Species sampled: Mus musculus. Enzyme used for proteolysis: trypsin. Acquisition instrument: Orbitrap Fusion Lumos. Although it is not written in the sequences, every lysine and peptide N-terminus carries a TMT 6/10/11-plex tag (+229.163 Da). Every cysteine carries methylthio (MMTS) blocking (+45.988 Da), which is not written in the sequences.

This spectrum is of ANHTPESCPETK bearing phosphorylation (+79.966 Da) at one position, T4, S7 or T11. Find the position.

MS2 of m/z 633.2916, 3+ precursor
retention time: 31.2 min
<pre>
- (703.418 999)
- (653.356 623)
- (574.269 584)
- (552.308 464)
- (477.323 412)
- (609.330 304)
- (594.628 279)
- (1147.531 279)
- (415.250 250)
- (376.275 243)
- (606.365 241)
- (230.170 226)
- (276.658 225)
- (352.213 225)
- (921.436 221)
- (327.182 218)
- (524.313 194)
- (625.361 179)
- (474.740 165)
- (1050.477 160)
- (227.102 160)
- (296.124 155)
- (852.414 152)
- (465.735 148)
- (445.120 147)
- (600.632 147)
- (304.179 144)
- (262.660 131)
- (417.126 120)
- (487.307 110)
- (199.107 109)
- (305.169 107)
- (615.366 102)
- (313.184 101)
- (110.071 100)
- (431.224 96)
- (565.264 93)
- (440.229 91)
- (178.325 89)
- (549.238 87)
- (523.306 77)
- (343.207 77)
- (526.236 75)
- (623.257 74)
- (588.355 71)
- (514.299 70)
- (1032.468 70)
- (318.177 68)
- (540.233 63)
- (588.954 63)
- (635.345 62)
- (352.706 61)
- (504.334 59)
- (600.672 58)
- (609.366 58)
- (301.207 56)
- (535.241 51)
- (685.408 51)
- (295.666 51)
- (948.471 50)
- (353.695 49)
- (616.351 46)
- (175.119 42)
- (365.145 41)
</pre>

It is S7, and not T4, that fits b4++ at 327.182, b6++ at 440.229 and b4 at 653.356. The fragment evidence, y2 at 477.323, y3 at 606.365 and y4 at 703.418, agrees with S7 but not with T11. The modification sits at S7, so the peptide is ANHTPES[+79.9663]CPETK.

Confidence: very strong, 99%
Interpreted peaks:
110.071: imm(H)
199.107: int TP
227.102: int PE
230.170: cleaved tag
276.658: b3++
301.207: b1
318.177: b4-H2O++
327.182: b4++
343.207: y4-H2O++
352.213: y4++
376.275: y1
415.250: b2
431.224: b6-H2O++
440.229: b6++
474.740: b7-H3PO4++
477.323: y2
524.313: a3
549.238: b8-H3PO4++
552.308: b3
574.269: y8-H3PO4++
588.355: y3-H2O
600.632: p-H3PO4+++
606.365: y3
623.257: y8++
625.361: a4
635.345: b4-H2O
653.356: b4
685.408: y4-H2O
703.418: y4
852.414: y5
921.436: y6-H3PO4
948.471: b7-H3PO4
1050.477: y7-H3PO4
1147.531: y8-H3PO4